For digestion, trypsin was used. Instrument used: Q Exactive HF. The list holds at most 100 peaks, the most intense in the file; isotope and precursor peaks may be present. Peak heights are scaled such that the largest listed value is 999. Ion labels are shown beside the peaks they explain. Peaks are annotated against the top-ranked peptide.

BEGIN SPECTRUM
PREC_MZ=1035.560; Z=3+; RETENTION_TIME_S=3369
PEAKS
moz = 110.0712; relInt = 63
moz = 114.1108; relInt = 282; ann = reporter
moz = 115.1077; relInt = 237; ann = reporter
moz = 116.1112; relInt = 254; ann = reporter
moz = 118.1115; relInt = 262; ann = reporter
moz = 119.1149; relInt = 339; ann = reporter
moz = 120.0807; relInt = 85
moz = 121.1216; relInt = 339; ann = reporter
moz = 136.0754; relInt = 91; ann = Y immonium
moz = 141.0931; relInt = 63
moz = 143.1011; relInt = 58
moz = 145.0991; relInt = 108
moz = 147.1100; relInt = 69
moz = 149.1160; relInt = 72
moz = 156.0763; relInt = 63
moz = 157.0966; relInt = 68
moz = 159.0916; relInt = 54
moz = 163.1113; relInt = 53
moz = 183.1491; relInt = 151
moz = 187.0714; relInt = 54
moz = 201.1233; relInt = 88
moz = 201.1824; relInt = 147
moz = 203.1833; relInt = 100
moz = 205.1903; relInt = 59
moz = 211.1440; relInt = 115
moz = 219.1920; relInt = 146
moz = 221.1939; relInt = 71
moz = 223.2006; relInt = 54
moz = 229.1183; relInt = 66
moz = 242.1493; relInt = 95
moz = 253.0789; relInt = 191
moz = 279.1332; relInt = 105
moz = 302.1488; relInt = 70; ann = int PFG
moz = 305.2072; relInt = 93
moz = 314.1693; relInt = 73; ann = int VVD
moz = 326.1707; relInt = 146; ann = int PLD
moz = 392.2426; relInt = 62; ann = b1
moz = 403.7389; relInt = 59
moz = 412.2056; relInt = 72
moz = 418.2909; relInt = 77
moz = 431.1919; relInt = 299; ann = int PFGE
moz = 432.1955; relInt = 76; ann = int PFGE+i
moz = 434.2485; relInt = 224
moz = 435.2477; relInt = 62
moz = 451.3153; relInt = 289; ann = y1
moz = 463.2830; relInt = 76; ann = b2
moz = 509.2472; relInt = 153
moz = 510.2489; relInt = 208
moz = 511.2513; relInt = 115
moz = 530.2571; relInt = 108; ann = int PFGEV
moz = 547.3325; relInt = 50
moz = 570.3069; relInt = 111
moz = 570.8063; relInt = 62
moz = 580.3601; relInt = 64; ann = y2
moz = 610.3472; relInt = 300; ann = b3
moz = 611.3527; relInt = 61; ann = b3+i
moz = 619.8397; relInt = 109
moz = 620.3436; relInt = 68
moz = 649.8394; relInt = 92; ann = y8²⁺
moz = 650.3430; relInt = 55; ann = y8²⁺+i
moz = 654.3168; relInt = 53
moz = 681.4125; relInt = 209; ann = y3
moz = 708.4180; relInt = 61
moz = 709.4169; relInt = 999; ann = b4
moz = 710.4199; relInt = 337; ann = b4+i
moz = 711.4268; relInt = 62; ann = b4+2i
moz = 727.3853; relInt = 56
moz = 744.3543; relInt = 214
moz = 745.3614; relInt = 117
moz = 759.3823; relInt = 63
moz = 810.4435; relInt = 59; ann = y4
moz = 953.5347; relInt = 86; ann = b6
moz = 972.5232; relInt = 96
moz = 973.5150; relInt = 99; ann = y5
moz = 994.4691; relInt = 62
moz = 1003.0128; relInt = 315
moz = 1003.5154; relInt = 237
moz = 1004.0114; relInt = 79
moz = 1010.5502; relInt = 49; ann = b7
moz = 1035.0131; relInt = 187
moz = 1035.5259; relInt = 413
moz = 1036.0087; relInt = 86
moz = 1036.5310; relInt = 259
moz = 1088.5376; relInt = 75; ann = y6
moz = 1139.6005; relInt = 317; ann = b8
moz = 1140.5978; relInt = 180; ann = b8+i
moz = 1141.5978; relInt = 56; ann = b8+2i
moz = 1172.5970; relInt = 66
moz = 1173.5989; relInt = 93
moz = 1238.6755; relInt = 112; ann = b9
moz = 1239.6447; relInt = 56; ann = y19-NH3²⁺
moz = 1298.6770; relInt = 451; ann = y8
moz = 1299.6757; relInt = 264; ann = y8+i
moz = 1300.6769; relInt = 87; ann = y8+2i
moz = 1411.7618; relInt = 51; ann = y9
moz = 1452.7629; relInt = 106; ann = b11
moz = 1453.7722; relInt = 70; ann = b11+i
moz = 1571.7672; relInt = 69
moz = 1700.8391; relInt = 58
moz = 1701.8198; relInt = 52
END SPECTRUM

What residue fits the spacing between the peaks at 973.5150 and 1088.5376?
A difference of 115.0226 is observed; it matches aspartate (D), residue mass 115.0269.

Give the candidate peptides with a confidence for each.
(itraq8)-SAFVPFGEVVDIQIPLDYETEK(itraq8) (0.99)

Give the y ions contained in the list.
y1, y2, y3, y4, y5, y6, y8 and y9.